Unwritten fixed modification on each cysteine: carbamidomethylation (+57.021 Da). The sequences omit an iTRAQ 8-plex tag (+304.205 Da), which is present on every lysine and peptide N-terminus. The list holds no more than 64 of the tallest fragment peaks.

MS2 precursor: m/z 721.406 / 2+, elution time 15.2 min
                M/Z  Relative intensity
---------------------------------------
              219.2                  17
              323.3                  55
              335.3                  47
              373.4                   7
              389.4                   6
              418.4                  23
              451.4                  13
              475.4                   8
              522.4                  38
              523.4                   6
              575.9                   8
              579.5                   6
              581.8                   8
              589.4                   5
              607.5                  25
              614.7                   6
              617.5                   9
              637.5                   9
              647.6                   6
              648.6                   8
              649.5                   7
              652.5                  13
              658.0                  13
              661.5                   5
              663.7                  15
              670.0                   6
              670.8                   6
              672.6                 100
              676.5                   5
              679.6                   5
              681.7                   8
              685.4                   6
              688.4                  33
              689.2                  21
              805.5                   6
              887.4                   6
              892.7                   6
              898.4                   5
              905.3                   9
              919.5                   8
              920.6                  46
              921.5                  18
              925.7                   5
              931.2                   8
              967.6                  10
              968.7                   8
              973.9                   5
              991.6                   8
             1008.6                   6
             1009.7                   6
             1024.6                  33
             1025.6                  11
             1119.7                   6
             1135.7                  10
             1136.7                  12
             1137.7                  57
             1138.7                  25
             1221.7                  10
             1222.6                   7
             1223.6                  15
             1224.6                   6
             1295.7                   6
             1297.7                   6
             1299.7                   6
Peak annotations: b7 = 920.6, y2 = 522.4, y8 = 1024.6, b1 = 418.4, b7 13C = 921.5, y1 = 451.4, y8 13C = 1025.6, y7 = 967.6, y3 = 637.5, b8 = 991.6, b2 = 475.4, a5 = 648.6, b6 = 805.5, y2 13C = 523.4, b5 = 676.5, b4 = 589.4
Rank 1: LGGGSEDAK
Estimated confidence: very strong, 99%
Runners-up: n/a
Elemental formula: C47[13C]14H104N16[15N]2O21; Intensity explained: 27%; Bonds covered: 7 of 8; Neutral mass: 1440.797 Da; Order not shown by the fragments: none

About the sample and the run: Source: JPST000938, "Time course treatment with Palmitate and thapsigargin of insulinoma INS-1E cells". Taxon: Rattus rattus. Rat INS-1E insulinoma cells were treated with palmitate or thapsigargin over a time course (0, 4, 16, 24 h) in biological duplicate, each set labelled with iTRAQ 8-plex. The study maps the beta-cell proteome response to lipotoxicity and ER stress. The sample: material: INS-1E insulinoma cells; strain: INS-1E. Digestion was done with trypsin. Precursors were fragmented using CID; instrument: LTQ Orbitrap Velos. Fragment masses are of low resolution, good to about 0.5 m/z.